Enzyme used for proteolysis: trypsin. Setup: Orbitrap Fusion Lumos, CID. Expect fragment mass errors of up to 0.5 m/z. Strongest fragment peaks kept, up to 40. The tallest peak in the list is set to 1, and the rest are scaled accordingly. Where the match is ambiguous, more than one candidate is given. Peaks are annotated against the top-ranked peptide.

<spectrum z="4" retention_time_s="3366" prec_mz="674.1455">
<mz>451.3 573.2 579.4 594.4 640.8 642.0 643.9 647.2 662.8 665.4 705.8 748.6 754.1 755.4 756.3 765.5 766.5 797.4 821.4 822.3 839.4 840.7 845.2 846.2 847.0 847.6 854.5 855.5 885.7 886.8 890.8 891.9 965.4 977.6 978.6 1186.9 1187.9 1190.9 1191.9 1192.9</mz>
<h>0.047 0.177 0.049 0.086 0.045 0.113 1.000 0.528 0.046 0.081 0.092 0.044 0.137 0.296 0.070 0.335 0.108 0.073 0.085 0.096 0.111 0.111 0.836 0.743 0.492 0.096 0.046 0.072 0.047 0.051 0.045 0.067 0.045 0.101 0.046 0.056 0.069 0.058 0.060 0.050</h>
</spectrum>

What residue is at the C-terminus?
K, lysine.

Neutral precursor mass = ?
2692.553 Da = 4 × (m/z − 1.00728).

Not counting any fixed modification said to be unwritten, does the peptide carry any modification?
Yes. Present: a TMTpro tag on the N-terminus, a TMTpro tag on K5, a TMTpro tag on K7 and a TMTpro tag on K13.

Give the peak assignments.
451.3 y1 +K(+304.21) | 579.4 y2 +Q | 765.5 y4 +GE | 977.6 y6 +PD | 705.8 y7 2+ +K(+304.21) | 754.1 y8 2+ +P | 647.2 y9 3+ +K(+304.21) | 755.4 b4 | 1187.9 b5 +K(+304.21) | 594.4 b5 2+ | 573.2 b7 3+ +PK(+304.21) | 965.4 b9 2+ +PD | 643.9 b9 3+ | 756.3 b4 iso1 | 766.5 y4 iso1 | 978.6 y6 iso1

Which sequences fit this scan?
* (+304.21)-STFDK(+304.21)PK(+304.21)PDGEQK(+304.21) (very strong)

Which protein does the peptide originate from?
Neurabin-1 (Ppp1r9a, O35867), residues 32 to 44.